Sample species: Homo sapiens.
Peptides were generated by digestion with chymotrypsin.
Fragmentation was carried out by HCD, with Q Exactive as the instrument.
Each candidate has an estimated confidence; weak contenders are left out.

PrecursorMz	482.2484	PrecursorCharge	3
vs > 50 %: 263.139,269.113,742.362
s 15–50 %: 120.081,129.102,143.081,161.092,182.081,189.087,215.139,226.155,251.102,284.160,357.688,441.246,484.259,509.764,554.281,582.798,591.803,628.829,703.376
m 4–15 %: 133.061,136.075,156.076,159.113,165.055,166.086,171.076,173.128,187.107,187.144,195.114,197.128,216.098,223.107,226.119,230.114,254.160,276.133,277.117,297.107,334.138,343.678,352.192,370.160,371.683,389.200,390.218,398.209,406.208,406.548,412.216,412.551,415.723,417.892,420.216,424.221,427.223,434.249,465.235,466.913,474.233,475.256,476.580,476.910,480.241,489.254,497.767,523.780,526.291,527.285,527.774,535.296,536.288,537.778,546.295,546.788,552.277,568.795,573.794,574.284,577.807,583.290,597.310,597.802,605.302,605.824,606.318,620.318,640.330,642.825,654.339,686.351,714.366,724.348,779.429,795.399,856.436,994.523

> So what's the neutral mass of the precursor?
1443.723 Da, from (m/z − 1.00728) × 3.

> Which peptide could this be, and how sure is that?
STPRYHPKSQPF
Match probability: 99%
Other possibilities: none found

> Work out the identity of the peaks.
166.086 y1 +F | 263.139 y2 +P | 606.318 y5 +KSQ | 703.376 y6 +P | 352.192 y6(2+) | 628.829 y10(2+) | 189.087 b2 +ST | 605.302 b5 +PRY | 742.362 b6 +H | 371.683 b6(2+) | 484.259 b8(2+) +PK | 527.774 b9(2+) +S | 591.803 b10(2+) +Q | 640.330 b11(2+) +P | 686.351 y6-17 | 343.678 y6-17(2+) | 620.318 y10-17(2+) | 171.076 b2-18 | 724.348 b6-18 | 475.256 b8-18(2+) | 582.798 b10-18(2+) | 583.290 b10-17(2+) | 161.092 a2 | 714.366 a6 | 216.098 int. SQ | 226.119 int. QP | 226.155 int. PK | 254.160 int. PR | 441.246 int. PKSQ | 554.281 int. PRYH | 779.429 int. PRYHPK | 120.081 imm. F | 136.075 imm. Y

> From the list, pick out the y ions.
y1, y2, y5, y6 and y10.

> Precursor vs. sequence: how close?
The mass error is -1.7 ppm, as the calculated m/z is 482.2492.

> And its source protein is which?
Ribosome biogenesis protein BRX1 homolog (BRIX1, Q8TDN6), residues 190 to 201.

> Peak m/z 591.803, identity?
The ion b10(2+) accounts for m/z 591.803: the first 10 residues (STPRYHPKSQ), charge 2+.